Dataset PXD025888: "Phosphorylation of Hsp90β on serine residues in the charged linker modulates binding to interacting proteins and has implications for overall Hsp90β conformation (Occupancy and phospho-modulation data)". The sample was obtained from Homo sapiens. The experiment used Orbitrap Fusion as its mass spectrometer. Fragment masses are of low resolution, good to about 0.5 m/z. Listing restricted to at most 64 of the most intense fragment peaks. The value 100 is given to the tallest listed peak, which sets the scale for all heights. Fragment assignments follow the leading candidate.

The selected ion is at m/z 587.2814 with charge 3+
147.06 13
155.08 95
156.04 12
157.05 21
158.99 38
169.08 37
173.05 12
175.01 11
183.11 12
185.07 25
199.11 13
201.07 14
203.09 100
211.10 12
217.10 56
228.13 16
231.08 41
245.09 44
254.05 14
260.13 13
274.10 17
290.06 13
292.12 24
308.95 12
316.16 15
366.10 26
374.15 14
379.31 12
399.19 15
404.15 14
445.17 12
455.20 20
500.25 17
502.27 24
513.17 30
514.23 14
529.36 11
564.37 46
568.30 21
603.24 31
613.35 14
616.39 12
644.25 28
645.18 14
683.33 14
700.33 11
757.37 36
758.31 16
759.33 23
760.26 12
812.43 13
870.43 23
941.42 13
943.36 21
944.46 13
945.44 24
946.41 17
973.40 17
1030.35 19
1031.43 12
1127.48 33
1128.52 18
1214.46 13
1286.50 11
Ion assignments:
203.09	a2
155.08	y1
564.37	y9²⁺
231.08	b2
1127.48	y9
644.25	b12-H2O²⁺
366.10	b7²⁺
292.12	y2
943.36	y7
568.30	y4
455.20	y3
1030.35	y8
1128.52	y9 M+1
274.10	y2-H2O
228.13	y3²⁺
316.16	a3
683.33	y5
1214.46	y10
944.46	y7 M+1
812.43	y6
1031.43	y8 M+1
Sequence: VMLMASPSMEDLYHK[Label:13C(6)15N(2)] [0.99]
Mods: a heavy SILAC label on K15 | Theoretical neutral mass: 1758.8234 Da | Explained intensity: 43% | Protein: Cell division cycle and apoptosis regulator protein 1 (CCAR1, Q8IX12) | Protein's organism: Homo sapiens | Neutral mass: 1758.822 Da